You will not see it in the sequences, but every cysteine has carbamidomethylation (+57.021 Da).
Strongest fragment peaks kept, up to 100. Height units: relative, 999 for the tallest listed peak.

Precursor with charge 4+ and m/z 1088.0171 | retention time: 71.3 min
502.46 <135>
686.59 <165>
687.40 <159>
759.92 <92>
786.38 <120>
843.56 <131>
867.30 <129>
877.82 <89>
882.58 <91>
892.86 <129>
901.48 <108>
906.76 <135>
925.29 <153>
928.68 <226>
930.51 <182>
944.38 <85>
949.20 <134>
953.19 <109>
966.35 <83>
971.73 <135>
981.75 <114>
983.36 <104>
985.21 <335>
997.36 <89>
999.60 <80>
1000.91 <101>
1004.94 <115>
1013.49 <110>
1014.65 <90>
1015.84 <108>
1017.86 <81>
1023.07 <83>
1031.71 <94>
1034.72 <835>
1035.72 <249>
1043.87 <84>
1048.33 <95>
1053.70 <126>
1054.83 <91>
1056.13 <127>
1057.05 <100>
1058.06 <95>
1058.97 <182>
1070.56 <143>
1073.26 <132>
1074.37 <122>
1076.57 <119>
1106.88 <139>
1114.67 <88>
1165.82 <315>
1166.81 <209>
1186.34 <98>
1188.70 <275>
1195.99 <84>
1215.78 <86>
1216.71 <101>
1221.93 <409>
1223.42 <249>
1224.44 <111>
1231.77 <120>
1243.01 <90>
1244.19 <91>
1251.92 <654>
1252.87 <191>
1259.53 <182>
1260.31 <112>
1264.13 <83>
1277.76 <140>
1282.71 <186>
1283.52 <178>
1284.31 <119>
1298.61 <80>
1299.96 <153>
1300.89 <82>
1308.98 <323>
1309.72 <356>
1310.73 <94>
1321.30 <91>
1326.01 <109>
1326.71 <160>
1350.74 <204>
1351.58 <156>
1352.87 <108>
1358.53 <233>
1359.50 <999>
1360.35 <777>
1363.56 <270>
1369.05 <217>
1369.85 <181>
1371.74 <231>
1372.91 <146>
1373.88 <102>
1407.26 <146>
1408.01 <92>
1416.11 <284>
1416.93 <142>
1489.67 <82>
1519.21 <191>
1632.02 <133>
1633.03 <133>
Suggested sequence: MIEEAIVNLTEEFITNGDYVVLAVDSHDEGDQYHPETR
Probability correct: 75%
Other contenders: MIEEAIVNLTKEFITNGDYVVLAVDSHDEGDQYHPETR at M+1 [20%]
More than one sequence is compatible with the scan.
Observed mass: 4348.039 Da
Fragment annotation for the first candidate: 502.46 is y4; 786.38 is b7; 930.51 is y7; 985.21 is y17 2+; 1013.49 is b9; 1014.65 is b9 13C; 1034.72 is y18 2+; 1114.67 is b10; 1165.82 is y20 2+; 1221.93 is y32 3+; 1251.92 is y22 2+; 1308.98 is y23 2+; 1359.50 is y24 2+

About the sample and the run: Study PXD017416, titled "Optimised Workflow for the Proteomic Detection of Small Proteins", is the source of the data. organism=Bacillus subtilis subsp. subtilis str. 168. Protease for the digest: trypsin. Tandem mass spectra were obtained by CID. Fragments were measured at unit resolution, so match them within 0.5 m/z.